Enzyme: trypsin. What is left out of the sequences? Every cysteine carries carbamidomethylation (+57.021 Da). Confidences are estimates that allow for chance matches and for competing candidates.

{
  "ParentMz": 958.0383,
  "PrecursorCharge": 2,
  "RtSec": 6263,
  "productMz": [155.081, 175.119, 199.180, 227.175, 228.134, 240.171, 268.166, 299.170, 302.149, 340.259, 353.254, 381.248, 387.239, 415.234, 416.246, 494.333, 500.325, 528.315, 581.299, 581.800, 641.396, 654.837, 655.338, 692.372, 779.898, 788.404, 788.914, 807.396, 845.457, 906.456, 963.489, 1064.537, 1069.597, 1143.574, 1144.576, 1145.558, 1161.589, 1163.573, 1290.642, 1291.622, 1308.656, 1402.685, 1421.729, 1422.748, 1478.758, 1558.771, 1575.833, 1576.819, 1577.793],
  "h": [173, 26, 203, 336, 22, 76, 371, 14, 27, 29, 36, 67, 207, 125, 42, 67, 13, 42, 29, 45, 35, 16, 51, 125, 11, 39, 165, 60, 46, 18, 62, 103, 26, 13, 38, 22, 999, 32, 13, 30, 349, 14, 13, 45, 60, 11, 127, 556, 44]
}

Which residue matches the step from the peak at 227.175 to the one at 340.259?
That is a gap of 113.084, so it matches leucine or isoleucine (L/I) (residue mass 113.084).

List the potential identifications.
#1 LIIPGIFPTGVDFEQLR (0.99)

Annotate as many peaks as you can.
1161.589 [y10+], 268.166 [int(IPG)], 1308.656 [y11+], 227.175 [b2+], 199.180 [a2+], 155.081 [int(PG)], 415.234 [int(PGIF)], 692.372 [y5+], 1064.537 [y9+], 381.248 [int(IIPG)], 494.333 [b5+], 963.489 [y8+], 807.396 [y6+], 1478.758 [y13+], 788.404 [y14++], 1291.622 [y11-NH3+], 340.259 [b3+], 581.299 [y10++], 175.119 [y1+], 654.837 [y11++], 1290.642 [y11-H2O+], 1143.574 [y10-H2O+], 1421.729 [y12+], 779.898 [y14-NH3++]

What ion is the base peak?
m/z 1161.589 is assigned as y10+, that is, the last 10 residues (PTGVDFEQLR), charge 1+.

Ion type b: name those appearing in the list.
b2, b3 and b5.

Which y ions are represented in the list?
y1, y5, y6, y8, y9, y10, y11, y12, y13 and y14.

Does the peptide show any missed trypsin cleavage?
There are none.